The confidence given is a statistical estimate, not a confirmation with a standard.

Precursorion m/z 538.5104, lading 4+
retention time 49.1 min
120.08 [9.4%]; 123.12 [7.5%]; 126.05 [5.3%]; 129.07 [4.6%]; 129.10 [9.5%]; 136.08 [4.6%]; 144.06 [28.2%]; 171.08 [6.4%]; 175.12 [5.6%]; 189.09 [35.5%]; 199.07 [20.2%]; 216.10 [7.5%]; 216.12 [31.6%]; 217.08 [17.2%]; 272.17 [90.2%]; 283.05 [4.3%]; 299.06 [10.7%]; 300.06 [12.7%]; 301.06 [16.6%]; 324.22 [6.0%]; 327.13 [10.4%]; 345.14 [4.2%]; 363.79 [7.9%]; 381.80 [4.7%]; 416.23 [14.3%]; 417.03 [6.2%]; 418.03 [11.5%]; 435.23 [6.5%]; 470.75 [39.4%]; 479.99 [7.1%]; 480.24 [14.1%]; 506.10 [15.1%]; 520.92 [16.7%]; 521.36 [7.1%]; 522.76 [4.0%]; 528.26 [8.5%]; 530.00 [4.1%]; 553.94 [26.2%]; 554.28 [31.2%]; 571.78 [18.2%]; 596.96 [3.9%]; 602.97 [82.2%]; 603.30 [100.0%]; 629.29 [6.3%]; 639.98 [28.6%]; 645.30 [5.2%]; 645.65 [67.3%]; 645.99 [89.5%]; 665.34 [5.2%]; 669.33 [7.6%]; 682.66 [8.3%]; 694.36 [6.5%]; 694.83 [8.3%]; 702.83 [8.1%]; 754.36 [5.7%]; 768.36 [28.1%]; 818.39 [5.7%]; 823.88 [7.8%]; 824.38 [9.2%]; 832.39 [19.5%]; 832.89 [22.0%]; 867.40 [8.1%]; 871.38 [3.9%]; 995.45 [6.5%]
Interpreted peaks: 175.12 (y1), 272.17 (y2), 435.23 (y8++), 470.75 (y9++), 528.26 (y10++), 571.78 (y11++), 629.29 (y12++), 702.83 (y13++), 520.92 (y14+++), 553.94 (y15+++), 602.97 (y16+++), 645.65 (y17+++), 217.08 (b2), 345.14 (b3), 694.36 (y6-NH3), 199.07 (b2-H2O), 327.13 (b3-H2O), 867.40 (b16-NH3++), 189.09 (a2), 120.08 (immonium F), 554.28 (y15+++ 13C), 603.30 (y16+++ 13C), 645.99 (y17+++ 13C)
Peptide call: DTQFVRFDSDAASPRGEPR
Confidence: 0.99
Lower-ranked matches: none
Calculated mass: 2150.0141 Da
Error: -0.7 ppm
Explained intensity: 62%
Cleavages seen: 12 of 18
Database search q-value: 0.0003
From protein: HLA class I histocompatibility antigen, C alpha chain (HLA-C, P10321)
Location: 54-72
Residues whose order the peaks leave open: D1-T2, A12-E17

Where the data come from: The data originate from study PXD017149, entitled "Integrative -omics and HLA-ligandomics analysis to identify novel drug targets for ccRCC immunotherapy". Organism of origin: Homo sapiens. Recorded for this sample: material: tumor tissue; clinical group: clear cell renal cell carcinoma; extract: HLA class II peptides (Tü39 and L243 immunoprecipitation). The peptides went into the measurement without being digested by a protease. Peptides were fragmented with HCD and the spectra were recorded on LTQ Orbitrap.